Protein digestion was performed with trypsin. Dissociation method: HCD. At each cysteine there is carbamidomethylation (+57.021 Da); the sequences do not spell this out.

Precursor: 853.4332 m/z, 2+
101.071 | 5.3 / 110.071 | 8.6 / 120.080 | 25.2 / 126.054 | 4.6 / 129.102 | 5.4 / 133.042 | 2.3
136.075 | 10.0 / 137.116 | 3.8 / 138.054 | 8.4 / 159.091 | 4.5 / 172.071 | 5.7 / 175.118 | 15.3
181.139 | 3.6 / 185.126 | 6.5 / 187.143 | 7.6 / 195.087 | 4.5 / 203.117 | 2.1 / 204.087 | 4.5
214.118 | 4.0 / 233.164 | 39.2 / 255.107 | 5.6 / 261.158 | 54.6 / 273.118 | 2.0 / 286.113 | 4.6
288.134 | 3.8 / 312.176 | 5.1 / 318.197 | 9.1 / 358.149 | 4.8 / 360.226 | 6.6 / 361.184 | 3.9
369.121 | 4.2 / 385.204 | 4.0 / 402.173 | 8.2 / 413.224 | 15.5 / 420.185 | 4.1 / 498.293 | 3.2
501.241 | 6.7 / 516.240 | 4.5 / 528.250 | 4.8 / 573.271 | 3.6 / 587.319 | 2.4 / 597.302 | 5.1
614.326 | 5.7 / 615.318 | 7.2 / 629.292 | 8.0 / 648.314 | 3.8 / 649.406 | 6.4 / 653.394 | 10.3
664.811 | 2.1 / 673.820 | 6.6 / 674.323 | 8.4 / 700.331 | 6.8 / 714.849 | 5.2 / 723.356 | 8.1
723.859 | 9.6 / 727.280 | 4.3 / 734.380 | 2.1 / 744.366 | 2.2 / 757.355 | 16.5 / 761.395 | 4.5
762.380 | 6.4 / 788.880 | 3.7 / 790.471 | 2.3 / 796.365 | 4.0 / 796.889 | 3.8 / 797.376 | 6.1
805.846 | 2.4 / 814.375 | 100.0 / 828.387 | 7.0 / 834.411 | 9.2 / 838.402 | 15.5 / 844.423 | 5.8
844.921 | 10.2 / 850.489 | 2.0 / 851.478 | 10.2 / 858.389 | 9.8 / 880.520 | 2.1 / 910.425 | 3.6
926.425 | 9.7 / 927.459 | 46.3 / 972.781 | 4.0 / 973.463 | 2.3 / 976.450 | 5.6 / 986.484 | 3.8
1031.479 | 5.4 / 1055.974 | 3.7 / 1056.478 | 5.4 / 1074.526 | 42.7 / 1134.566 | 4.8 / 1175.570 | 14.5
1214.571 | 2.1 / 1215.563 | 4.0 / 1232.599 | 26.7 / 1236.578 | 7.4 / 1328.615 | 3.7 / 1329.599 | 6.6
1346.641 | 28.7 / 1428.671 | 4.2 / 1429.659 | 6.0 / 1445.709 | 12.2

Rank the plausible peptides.
IFVNGTFIGGATDTHR
ID confidence: high, 99%
Other contenders: nothing close

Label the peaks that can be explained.
814.375 (y(8)); 261.158 (b(2)); 927.459 (y(9)); 1074.526 (y(10)); 233.164 (a(2)); 1346.641 (y(13)); 1232.599 (y(12)); 120.080 (imm(F)); 757.355 (y(7)); 413.224 (y(3)); 175.118 (y(1)); 1175.570 (y(11)); 1445.709 (y(14)); 844.921 (precursor-NH3^2); 723.859 (y(14)^2 iso1); 110.071 (imm(H)); 674.323 (y(13)^2 iso1); 723.356 (y(14)^2); 629.292 (y(5)); 700.331 (y(6)); 673.820 (y(13)^2); 360.226 (b(3)); 1329.599 (y(13)-NH3); 762.380 (b(7)-NH3); 844.423 (precursor-H2O^2); 172.071 (int(NG)); 614.326 (b(6)-H2O); 255.107 (int(NGT-H2O)); 714.849 (y(14)-NH3^2); 312.176 (y(2)); 528.250 (y(4)); 761.395 (b(7)-H2O); 1428.671 (y(14)-NH3); 420.185 (int(NGTF)); 1215.563 (y(12)-NH3); 796.365 (y(8)-H2O); 214.118 (int(VN)); 361.184 (int(FVN)); 796.889 (y(15)^2); 1328.615 (y(13)-H2O); 910.425 (y(9)-NH3); 664.811 (y(13)-H2O^2); 273.118 (int(NGT))

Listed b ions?
b2 and b3.